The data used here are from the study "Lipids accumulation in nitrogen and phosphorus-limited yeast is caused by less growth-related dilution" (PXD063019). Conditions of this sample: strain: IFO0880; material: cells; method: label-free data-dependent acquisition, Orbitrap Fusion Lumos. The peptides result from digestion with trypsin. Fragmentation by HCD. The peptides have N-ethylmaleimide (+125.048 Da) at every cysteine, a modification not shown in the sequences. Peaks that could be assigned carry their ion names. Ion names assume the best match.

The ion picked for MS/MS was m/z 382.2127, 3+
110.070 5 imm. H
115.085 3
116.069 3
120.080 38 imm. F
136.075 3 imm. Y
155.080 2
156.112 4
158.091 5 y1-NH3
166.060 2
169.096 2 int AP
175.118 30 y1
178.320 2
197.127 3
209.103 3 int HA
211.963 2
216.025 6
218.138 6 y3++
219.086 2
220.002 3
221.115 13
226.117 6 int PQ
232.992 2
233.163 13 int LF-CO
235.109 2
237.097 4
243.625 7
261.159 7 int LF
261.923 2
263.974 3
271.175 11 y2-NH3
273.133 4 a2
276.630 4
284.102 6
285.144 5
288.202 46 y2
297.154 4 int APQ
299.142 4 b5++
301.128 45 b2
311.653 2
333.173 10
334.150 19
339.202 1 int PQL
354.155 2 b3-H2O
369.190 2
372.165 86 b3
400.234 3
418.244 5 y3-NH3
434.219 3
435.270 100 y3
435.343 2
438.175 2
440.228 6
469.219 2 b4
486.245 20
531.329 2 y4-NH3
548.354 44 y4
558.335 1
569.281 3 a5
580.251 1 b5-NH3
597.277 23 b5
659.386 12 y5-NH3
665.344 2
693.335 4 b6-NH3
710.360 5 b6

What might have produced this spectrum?
YHAPQLFLR
How sure: firm, 99%

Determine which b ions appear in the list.
b2, b3, b4, b5 and b6.

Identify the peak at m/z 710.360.
m/z 710.360 is identified as b6, representing the first 6 residues (YHAPQL), charge 1+.

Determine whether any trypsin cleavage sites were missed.
Zero.

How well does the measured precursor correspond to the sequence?
The expected m/z is 382.2136, making the error -2.3 ppm.